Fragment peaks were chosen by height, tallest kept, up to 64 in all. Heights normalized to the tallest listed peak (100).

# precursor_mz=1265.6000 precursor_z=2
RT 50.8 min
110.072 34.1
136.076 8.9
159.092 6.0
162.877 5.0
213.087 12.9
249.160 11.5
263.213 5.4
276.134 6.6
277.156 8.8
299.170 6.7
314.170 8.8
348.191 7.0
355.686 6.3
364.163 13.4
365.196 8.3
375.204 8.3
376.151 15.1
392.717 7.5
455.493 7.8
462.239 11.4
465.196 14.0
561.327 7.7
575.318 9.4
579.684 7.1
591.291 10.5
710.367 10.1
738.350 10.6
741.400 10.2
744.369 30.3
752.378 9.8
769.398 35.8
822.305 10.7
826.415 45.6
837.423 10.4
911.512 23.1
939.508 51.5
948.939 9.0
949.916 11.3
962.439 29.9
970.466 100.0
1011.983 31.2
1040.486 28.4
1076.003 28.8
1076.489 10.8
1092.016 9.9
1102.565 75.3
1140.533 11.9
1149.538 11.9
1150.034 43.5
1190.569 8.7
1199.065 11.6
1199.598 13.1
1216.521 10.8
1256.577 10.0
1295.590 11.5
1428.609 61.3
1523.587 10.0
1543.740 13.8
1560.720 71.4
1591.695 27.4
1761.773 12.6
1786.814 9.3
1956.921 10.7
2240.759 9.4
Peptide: YIANLGHGLYPDMDPEHVGAFVD [0.90]
Modifications: none
Calculated mass: 2529.1635 Da
Cleavages seen: 19 of 22
Protein: Uroporphyrinogen decarboxylase (UROD, P06132)
Location: 333-355
Precursor neutral mass: 2529.185 Da
Order not shown by the fragments: Y1-I2, M13-D14, P15-E16
Peak annotations:
* 970.466 = y9
* 1102.565 = b10
* 1560.720 = b14
* 1428.609 = y13
* 939.508 = b9
* 826.415 = b8
* 769.398 = b7
* 110.072 = Imm-H
* 1011.983 = b18(2+)
* 744.369 = y7
* 962.439 = b17(2+)
* 1076.003 = b20(2+)
* 1040.486 = b19(2+)
* 1591.695 = y14
* 911.512 = a9
* 376.151 = internal YPD
* 364.163 = internal PEH
* 1199.598 = b11
* 213.087 = internal PD
* 1761.773 = y16
* 1149.538 = b21(2+)
* 1140.533 = b21-H2O(2+)
* 1199.065 = b22(2+)
* 249.160 = a2
* 462.239 = b4
* 949.916 = y17(2+)
* 1216.521 = y11
* 591.291 = internal PEHVGA
* 741.400 = a7
* 1256.577 = precursor-H2O(2+)
* 1092.016 = y20(2+)
* 752.378 = b7-NH3
* 575.318 = b5
* 1786.814 = b16
* 136.076 = Imm-Y
* 277.156 = b2
* 1190.569 = b22-NH3(2+)
* 365.196 = internal LGHG
* 375.204 = internal VGAF
* 348.191 = b3
* 299.170 = internal IAN
* 276.134 = internal GAF

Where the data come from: Species sampled: Homo sapiens. Fragmented by HCD.